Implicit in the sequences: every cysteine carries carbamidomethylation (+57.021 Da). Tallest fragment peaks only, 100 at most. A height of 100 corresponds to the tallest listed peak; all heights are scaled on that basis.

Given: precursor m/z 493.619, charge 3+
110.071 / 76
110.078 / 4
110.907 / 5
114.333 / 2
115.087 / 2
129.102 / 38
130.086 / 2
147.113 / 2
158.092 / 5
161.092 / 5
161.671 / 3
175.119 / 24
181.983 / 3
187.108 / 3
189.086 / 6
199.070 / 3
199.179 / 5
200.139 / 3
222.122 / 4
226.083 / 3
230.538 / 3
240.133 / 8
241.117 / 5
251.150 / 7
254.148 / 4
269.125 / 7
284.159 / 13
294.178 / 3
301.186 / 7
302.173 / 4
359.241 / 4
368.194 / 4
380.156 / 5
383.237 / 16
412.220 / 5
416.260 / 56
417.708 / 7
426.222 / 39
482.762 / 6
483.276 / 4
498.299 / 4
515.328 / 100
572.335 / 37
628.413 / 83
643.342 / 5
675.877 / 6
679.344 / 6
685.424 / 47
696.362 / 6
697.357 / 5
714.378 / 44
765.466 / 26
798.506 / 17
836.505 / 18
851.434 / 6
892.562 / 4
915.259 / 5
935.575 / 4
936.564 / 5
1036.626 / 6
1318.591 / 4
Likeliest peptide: KENATVAHLVGALR, probability 0.99
Explained intensity: 67% | Cleavages seen: 10 of 13 | Protein: FAS-associated death domain protein (FADD, Q13158) | Location: 153-166 | Protein's organism: Homo sapiens | Measured neutral mass: 1477.835 Da | Residues whose order the peaks leave open: E2-A4, A12-L13
Identified fragments:
m/z 175.119: y1+
m/z 359.241: y3+
m/z 416.260: y4+
m/z 515.328: y5+
m/z 628.413: y6+
m/z 765.466: y7+
m/z 383.237: y7++
m/z 836.505: y8+
m/z 935.575: y9+
m/z 1036.626: y10+
m/z 675.877: y13++
m/z 643.342: b6+
m/z 714.378: b7+
m/z 851.434: b8+
m/z 426.222: b8++
m/z 482.762: b9++
m/z 158.092: y1-NH3+
m/z 498.299: y5-NH3+
m/z 240.133: b2-H2O+
m/z 241.117: b2-NH3+
m/z 696.362: b7-H2O+
m/z 697.357: b7-NH3+
m/z 417.708: b8-NH3++
m/z 251.150: internal HL
m/z 110.071: immonium H

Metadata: The specimen is from Homo sapiens. The technique used to fragment the peptides was HCD.